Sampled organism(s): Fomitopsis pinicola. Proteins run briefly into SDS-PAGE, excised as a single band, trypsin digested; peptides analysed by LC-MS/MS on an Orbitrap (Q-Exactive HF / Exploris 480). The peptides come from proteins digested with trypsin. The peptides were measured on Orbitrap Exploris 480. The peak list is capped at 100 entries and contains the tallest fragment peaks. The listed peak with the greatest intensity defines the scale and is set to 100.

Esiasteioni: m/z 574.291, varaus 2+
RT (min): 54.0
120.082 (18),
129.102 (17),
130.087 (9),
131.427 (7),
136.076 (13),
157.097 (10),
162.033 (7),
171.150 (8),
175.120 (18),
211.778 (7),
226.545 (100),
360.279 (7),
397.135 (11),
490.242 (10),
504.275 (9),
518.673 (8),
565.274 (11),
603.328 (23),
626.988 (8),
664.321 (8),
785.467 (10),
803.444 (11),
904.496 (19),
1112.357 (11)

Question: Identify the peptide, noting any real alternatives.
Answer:
* QDTSILWER, probability 0.99

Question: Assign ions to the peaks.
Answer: 175.120: y1 | 490.242: y3 | 603.328: y4 | 803.444: y6 | 904.496: y7